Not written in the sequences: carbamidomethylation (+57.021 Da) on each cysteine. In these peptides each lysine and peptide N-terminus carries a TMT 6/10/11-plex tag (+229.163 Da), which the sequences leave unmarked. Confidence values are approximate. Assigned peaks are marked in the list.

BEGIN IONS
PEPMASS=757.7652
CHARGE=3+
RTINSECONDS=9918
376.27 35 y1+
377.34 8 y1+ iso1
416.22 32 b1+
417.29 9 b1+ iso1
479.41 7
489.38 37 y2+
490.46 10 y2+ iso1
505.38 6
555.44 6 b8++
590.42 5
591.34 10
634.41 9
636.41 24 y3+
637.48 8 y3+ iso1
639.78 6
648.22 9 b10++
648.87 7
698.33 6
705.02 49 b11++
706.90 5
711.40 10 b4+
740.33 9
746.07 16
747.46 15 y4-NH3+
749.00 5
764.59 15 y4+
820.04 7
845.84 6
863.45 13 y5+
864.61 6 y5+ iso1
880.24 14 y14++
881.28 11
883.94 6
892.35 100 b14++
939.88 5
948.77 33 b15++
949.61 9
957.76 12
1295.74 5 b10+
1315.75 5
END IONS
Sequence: WPPTPETAADLVQFLK [99%]
Mods: only the fixed ones; Monoisotopic mass: 2270.2717 Da; Mass error: +0.9 ppm; Matched intensity: 74%; Backbone bonds with an ion: 10 of 15; Protein match: Serine/threonine-protein phosphatase (PAPYR_9186, A0ABQ8UD17); Organism: Paratrimastix pyriformis; Measured neutral mass: 2270.274 Da; Order not shown by the fragments: P3-T4, P5-A8, A9-D10

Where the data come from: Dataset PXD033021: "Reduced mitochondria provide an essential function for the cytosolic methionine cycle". Sample source (organism): Paratrimastix pyriformis. Conditions of this sample: material: cells; tmt channels: differential centrifugation subcellular fractions (LOPIT). The protease used was trypsin. Fragmentation: CID; instrument: Orbitrap Fusion. Expect fragment mass errors of up to 0.5 m/z.